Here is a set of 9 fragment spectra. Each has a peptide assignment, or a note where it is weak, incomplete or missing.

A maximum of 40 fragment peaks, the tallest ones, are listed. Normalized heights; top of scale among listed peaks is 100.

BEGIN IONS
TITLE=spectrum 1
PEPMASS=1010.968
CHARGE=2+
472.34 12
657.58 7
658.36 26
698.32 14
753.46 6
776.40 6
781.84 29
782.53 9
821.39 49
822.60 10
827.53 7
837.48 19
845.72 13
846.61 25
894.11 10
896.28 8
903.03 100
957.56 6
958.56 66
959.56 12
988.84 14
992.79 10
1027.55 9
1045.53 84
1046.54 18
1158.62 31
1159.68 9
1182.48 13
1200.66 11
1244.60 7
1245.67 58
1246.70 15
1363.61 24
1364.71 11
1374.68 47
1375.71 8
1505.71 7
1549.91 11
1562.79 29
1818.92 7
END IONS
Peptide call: TDIEGMESLSHYWSTVR(+10) (very strong, 99%)
Fragment matches: y4 (472.34); y5 +W (658.36); y6 +Y (821.39); y7 +H (958.56); y8 +S (1045.53); y9 +L (1158.62); y10 +S (1245.67); y11 +E (1374.68); y12 +M (1505.71); y12 2+ (753.46); y13 +G (1562.79); y13 2+ (781.84); y14 2+ +E (846.61); y15 2+ +I (903.03); b7 (776.40); b11 (1200.66); b12 +Y (1363.61); y8-H2O (1027.55); y14-H2O 2+ (837.48); y15-H2O 2+ (894.11); b11-H2O (1182.48); b16-H2O (1818.92); y7 iso1 (959.56); y8 iso1 (1046.54); y9 iso1 (1159.68); y10 iso1 (1246.70); b12 iso1 (1364.71); y11 iso1 (1375.71)

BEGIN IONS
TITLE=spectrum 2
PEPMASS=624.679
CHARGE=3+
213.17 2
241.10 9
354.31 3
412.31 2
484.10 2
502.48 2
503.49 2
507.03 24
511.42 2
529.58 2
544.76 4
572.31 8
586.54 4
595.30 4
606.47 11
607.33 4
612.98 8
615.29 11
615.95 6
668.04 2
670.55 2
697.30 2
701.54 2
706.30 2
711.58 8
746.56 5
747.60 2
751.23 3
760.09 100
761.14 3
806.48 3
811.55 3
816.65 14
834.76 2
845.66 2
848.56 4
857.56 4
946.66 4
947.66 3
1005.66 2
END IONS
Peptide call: (+26)-VDIPSYSVKPGQTISVR (very weak, 35%)
Fragment matches: y8 (857.56); y11 2+ +SVK (586.54); y12 2+ +Y (668.04); y13 2+ +S (711.58); y14 2+ +P (760.09); y14 3+ (507.03); y15 2+ +I (816.65); b2 +(+26)-VD (241.10); b3 +I (354.31); b6 +PSY (701.54); a2 (213.17)

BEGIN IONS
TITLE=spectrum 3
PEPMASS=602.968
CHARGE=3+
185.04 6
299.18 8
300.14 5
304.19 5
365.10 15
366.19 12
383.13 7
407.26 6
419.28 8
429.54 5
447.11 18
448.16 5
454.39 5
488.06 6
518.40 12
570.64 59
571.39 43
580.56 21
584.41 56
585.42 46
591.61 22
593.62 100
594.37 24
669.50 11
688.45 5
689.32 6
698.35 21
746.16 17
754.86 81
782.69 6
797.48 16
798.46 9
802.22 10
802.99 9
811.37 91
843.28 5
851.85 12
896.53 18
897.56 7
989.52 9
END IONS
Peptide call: NALLNHMNTEQSEAVK(+8) (strong, 85%)
Fragment matches: y4 (454.39); y6 +QS (669.50); y12 2+ (698.35); y13 2+ +L (754.86); y14 2+ +L (811.37); b3 +NAL (299.18); y12-H2O 2+ (689.32)

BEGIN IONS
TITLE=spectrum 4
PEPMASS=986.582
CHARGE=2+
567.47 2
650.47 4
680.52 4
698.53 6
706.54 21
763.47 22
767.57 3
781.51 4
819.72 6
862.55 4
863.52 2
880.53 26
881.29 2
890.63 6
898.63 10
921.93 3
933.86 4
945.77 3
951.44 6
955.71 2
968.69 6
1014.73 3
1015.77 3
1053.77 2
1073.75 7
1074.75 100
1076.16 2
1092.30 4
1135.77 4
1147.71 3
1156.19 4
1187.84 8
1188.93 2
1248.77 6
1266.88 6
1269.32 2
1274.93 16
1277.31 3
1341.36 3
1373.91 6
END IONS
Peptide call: DGVLTLVSLPSAIPNGAVIK(+8) (strong, 90%)
Fragment matches: y7 (706.54); y8 +I (819.72); y9 +A (890.63); y11 +PS (1074.75); y12 +L (1187.84); y13 +S (1274.93); y14 +V (1373.91); b7 (698.53); b9 +SL (898.63); b13 (1266.88); b7-H2O (680.52); b8-H2O (767.57); b9-H2O (880.53); b12-H2O (1135.77); b13-H2O (1248.77); y12 iso1 (1188.93)

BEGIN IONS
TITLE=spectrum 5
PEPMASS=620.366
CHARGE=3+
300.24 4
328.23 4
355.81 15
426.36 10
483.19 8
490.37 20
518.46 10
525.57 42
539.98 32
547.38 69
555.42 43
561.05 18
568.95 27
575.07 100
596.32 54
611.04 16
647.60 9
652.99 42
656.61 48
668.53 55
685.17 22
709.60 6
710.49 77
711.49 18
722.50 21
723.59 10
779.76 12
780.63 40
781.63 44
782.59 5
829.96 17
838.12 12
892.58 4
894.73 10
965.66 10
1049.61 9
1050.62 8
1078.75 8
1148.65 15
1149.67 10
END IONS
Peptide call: YK(+8)LDK(+8)DSVILLEQIR(+10) (very strong, 99%)
Fragment matches: y3 +QIR(+10) (426.36); y4 +E (555.42); y5 +L (668.53); y6 +L (781.63); y7 +I (894.73); y13 2+ (780.63); b2 +YK(+8) (300.24); b6 (779.76); b8 +SV (965.66); b9 +I (1078.75); b9 2+ (539.98); b10 2+ +L (596.32); b11 2+ +L (652.99); b14 2+ +EQI (838.12); b5-NH3 (647.60); y12 3+ or b8 2+ (483.19); y6 iso1 (782.59)

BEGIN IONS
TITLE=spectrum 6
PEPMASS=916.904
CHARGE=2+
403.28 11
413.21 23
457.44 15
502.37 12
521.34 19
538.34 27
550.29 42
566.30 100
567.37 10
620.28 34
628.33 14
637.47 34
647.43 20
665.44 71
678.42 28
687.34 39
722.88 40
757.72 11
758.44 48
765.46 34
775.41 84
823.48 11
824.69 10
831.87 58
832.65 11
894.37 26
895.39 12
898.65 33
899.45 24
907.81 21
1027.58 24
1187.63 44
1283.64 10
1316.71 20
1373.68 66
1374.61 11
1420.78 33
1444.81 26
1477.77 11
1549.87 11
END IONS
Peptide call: GLFAAGEC(cam)DFSQHGGNR(+10) (very strong, 99%)
Fragment matches: y4 (413.21); y5 +H (550.29); y6 +Q (678.42); y7 +S (765.46); y9 +DF (1027.58); y10 +C(cam) (1187.63); y11 +E (1316.71); y12 +G (1373.68); y12 2+ (687.34); y13 +A (1444.81); y13 2+ (722.88); y14 2+ +A (758.44); y15 2+ +F (831.87); b12 (1283.64); b13 +H (1420.78); b14 +G (1477.77); b7-H2O (628.33); precursor-H2O 2+ (907.81); y12 iso1 (1374.61)

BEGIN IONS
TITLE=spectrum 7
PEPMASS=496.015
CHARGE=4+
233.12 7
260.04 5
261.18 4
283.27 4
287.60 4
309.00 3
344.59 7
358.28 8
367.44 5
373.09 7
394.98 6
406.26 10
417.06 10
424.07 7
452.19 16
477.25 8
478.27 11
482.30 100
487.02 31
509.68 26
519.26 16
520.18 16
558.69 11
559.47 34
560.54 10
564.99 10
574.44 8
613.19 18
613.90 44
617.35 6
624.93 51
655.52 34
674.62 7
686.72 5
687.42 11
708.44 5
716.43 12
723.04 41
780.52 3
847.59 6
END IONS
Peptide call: QGTHLPVMVDVTHSTGR(+10)K(+8) (very strong, 99%)
Fragment matches: y8 2+ (452.19); y9 2+ +D (509.68); y10 2+ +V (559.47); y11 2+ +M (624.93); y11 3+ (417.06); y12 2+ +V (674.62); y13 2+ +P (723.04); b4 (424.07); b9 2+ (482.30); b13 2+ (708.44); b4-H2O (406.26); b5-H2O (519.26); b6-NH3 (617.35); b7-NH3 (716.43)

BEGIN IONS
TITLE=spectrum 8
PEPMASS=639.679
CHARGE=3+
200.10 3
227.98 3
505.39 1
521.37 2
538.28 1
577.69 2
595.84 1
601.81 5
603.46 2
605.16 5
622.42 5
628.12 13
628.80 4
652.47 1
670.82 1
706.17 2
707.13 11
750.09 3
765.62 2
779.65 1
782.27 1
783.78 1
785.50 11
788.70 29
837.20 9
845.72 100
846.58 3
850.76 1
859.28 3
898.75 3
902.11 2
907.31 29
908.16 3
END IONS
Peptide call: NLNYEEIYILNHILR (very strong, 99%)
Fragment matches: y6 (765.62); y11 2+ (707.13); y12 2+ +Y (788.70); y13 2+ +N (845.72); y14 2+ +L (902.11); y14 3+ (601.81); b2 +NL (227.98); b12-H2O 2+ (750.09); a2 (200.10)

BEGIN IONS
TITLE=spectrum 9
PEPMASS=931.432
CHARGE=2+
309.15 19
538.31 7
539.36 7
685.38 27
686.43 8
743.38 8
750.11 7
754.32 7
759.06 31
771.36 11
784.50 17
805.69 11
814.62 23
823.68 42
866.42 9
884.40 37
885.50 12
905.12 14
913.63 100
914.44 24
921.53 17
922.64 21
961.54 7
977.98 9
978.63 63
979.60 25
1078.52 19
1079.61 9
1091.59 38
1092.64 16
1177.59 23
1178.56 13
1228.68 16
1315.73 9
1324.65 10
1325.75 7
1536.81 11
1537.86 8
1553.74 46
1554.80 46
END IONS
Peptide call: SEESNSHLGHVFNDGPK(+8) (very strong, 99%)
Fragment matches: y3 +GPK(+8) (309.15); y5 +ND (538.31); y6 +F (685.38); y7 +V (784.50); y8 +H (921.53); y9 +G (978.63); y10 +L (1091.59); y11 +H (1228.68); y12 +S (1315.73); y14 2+ +SN (759.06); y15 2+ +E (823.68); b7 (771.36); b8 +L (884.40); b10 +GH (1078.52); b11 +V (1177.59); b12 +F (1324.65); b14 +ND (1553.74); y9-NH3 (961.54); y14-H2O 2+ (750.11); y15-H2O 2+ (814.62); b7-NH3 (754.32); b8-H2O (866.42); a7 (743.38); precursor-H2O 2+ (922.64); y6 iso1 (686.43); b8 iso1 (885.50); y9 iso1 (979.60); b10 iso1 (1079.61); y10 iso1 (1092.64); b11 iso1 (1178.56); b12 iso1 (1325.75); b14 iso1 (1554.80)

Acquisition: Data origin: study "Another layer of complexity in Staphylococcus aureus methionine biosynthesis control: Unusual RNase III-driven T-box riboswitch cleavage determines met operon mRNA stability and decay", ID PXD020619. Derived from Staphylococcus aureus subsp. aureus str. Newman. Glass-bead lysis, TCEP reduction, iodoacetamide alkylation, tryptic in-solution digest, C18 ZipTip desalting; nanoLC (20 cm C18, 180 min acetonitrile gradient) on Orbitrap Elite/Velos Pro, full scan at 60,000 resolution, top-20 CID MS/MS in ion trap. The proteins were cleaved with trypsin. MS2 resolution: low (0.5 m/z tolerance).